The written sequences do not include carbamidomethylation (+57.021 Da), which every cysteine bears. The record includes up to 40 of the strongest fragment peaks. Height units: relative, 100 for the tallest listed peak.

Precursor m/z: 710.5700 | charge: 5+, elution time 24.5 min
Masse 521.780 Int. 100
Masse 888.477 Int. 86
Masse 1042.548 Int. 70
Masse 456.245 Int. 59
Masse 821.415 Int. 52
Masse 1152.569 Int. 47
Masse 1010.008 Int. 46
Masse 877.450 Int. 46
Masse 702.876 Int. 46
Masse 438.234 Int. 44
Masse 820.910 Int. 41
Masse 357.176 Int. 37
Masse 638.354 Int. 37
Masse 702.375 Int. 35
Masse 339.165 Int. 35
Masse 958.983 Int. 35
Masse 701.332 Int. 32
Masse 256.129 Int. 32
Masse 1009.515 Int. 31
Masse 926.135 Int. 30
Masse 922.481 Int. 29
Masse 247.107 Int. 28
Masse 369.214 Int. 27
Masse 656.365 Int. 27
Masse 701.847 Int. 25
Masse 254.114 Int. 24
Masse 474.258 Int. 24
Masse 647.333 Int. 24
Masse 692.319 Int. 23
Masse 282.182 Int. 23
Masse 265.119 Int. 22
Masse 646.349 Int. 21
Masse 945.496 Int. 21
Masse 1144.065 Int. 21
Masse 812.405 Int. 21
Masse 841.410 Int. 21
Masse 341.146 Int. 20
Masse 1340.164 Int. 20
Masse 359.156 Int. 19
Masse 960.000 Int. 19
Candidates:
1) SLSSVVTVPSSSLGTQTYICNVNHKPSNTKVDK picked at isotope +1 (very likely)
Mods: only the fixed ones; Backbone bonds with an ion: 8 of 32; Observed mass: 3547.814 Da (M+1 peak); Order taken from the database: S1-V5, V6-L13, G14-Q16, C20-N21, V22-K25, P26-K33
Fragment annotation:
Masse 521.780 Int. 100 unknown
Masse 888.477 Int. 86 y8
Masse 1042.548 Int. 70 unknown
Masse 456.245 Int. 59 y12^3+
Masse 821.415 Int. 52 y14^2+ isotope
Masse 1152.569 Int. 47 y20^2+
Masse 1010.008 Int. 46 y17^2+ isotope
Masse 877.450 Int. 46 y15^2+
Masse 702.876 Int. 46 unknown
Masse 438.234 Int. 44 unknown
Masse 820.910 Int. 41 y14^2+
Masse 357.176 Int. 37 b4-H2O
Masse 638.354 Int. 37 unknown
Masse 702.375 Int. 35 unknown
Masse 339.165 Int. 35 unknown
Masse 958.983 Int. 35 y16^2+
Masse 701.332 Int. 32 unknown
Masse 256.129 Int. 32 unknown
Masse 1009.515 Int. 31 y17^2+
Masse 926.135 Int. 30 unknown
Masse 922.481 Int. 29 unknown
Masse 247.107 Int. 28 unknown
Masse 369.214 Int. 27 unknown
Masse 656.365 Int. 27 b7-H2O
Masse 701.847 Int. 25 unknown
Masse 254.114 Int. 24 unknown
Masse 474.258 Int. 24 b5
Masse 647.333 Int. 24 unknown
Masse 692.319 Int. 23 unknown
Masse 282.182 Int. 23 unknown
Masse 265.119 Int. 22 unknown
Masse 646.349 Int. 21 unknown
Masse 945.496 Int. 21 unknown
Masse 1144.065 Int. 21 y20-NH3^2+
Masse 812.405 Int. 21 y14-NH3^2+
Masse 841.410 Int. 21 unknown
Masse 341.146 Int. 20 unknown
Masse 1340.164 Int. 20 unknown
Masse 359.156 Int. 19 internal-PSSS
Masse 960.000 Int. 19 unknown

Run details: Organism: Homo sapiens. Sample details: material: lung tissue; clinical group: lung squamous cell carcinoma tumor; method: label-free LC-MS/MS, Q Exactive, basic reversed-phase fractionation; fraction: bRPLC fraction 09. The method of fragmentation was HCD.